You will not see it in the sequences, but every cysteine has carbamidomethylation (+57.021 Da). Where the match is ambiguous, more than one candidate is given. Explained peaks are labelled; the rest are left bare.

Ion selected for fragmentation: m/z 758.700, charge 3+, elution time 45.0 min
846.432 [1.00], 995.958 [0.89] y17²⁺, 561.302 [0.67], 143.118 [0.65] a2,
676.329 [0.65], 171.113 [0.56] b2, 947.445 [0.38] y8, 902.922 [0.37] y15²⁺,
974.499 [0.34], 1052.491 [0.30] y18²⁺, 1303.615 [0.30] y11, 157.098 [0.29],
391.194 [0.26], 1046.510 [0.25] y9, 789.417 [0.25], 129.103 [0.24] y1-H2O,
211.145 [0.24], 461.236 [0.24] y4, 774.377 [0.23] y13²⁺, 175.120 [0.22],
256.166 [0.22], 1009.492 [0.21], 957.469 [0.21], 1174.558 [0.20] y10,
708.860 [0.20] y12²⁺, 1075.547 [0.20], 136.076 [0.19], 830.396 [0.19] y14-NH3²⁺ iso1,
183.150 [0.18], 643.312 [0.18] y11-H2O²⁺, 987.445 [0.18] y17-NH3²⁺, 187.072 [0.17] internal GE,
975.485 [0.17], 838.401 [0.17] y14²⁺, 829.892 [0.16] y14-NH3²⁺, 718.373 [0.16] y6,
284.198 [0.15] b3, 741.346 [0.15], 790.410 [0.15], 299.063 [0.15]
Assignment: GLLGEEQMIEQVNDEKGEQK (0.90)
Elemental formula: C94H156N26O37S | Calculated monoisotopic mass: 2273.0845 Da | Measured neutral mass: 2273.078 Da

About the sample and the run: The biological material was derived from Homo sapiens. Acquired with HCD fragmentation.